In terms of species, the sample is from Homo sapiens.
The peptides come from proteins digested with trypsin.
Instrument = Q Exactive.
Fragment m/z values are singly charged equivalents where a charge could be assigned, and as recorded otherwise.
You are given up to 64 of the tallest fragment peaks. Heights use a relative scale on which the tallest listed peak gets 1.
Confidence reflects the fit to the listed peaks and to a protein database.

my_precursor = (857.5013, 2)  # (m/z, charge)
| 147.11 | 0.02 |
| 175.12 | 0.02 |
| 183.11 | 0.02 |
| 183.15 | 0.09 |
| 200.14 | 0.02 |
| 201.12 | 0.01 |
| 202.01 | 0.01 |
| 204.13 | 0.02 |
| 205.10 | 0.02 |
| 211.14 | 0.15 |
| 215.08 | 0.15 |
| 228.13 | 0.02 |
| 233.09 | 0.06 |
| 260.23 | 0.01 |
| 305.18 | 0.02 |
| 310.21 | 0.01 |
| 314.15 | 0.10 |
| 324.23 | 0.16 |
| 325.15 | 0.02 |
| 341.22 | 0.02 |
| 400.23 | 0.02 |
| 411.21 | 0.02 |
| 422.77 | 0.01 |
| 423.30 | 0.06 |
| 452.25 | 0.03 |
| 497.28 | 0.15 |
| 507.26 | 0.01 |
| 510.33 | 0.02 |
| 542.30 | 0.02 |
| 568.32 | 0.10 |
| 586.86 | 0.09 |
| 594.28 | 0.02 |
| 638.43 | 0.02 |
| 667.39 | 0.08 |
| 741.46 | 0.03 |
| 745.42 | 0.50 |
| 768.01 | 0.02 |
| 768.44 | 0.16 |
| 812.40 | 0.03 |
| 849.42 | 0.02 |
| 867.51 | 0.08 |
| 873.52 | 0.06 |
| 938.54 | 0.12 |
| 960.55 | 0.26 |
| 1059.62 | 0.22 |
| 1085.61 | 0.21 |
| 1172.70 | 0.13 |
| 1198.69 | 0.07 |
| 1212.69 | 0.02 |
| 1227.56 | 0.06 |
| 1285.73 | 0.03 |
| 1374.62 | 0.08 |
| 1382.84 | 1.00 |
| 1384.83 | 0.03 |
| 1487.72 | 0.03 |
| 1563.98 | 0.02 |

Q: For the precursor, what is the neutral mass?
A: 1712.988 Da. Working: subtract the proton mass 1.00728 from the m/z, then multiply by 2.

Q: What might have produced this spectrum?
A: MTVPILVSKPPVFTGK
Match confidence: very strong, 99%
Competing matches: none

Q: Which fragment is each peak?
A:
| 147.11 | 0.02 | y1
| 175.12 | 0.02 | ?
| 183.11 | 0.02 | TV-H2O internal
| 183.15 | 0.09 | PI-CO internal
| 200.14 | 0.02 | ?
| 201.12 | 0.01 | TV internal
| 202.01 | 0.01 | ?
| 204.13 | 0.02 | y2
| 205.10 | 0.02 | a2
| 211.14 | 0.15 | PI internal
| 215.08 | 0.15 | b2-H2O
| 228.13 | 0.02 | ?
| 233.09 | 0.06 | b2
| 260.23 | 0.01 | ?
| 305.18 | 0.02 | y3
| 310.21 | 0.01 | VPI internal
| 314.15 | 0.10 | b3-H2O
| 324.23 | 0.16 | PIL internal
| 325.15 | 0.02 | ?
| 341.22 | 0.02 | ?
| 400.23 | 0.02 | ?
| 411.21 | 0.02 | b4-H2O
| 422.77 | 0.01 | ?
| 423.30 | 0.06 | VPIL internal
| 452.25 | 0.03 | y4
| 497.28 | 0.15 | ?
| 507.26 | 0.01 | ?
| 510.33 | 0.02 | PILVS internal
| 542.30 | 0.02 | b5
| 568.32 | 0.10 | ?
| 586.86 | 0.09 | y11++
| 594.28 | 0.02 | ?
| 638.43 | 0.02 | PILVSK internal
| 667.39 | 0.08 | ?
| 741.46 | 0.03 | y14++
| 745.42 | 0.50 | y7
| 768.01 | 0.02 | ?
| 768.44 | 0.16 | ?
| 812.40 | 0.03 | ?
| 849.42 | 0.02 | ?
| 867.51 | 0.08 | ?
| 873.52 | 0.06 | y8
| 938.54 | 0.12 | ?
| 960.55 | 0.26 | y9
| 1059.62 | 0.22 | y10
| 1085.61 | 0.21 | ?
| 1172.70 | 0.13 | y11
| 1198.69 | 0.07 | ?
| 1212.69 | 0.02 | ?
| 1227.56 | 0.06 | ?
| 1285.73 | 0.03 | ?
| 1374.62 | 0.08 | ?
| 1382.84 | 1.00 | y13
| 1384.83 | 0.03 | ?
| 1487.72 | 0.03 | ?
| 1563.98 | 0.02 | ?

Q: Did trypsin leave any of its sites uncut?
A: No.

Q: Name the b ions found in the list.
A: b2 and b5.

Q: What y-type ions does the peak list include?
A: y1, y2, y3, y4, y7, y8, y9, y10, y11, y13 and y14.

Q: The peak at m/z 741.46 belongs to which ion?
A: The ion at m/z 741.46 is y14++, corresponding to the last 14 residues (VPILVSKPPVFTGK), charge 2+.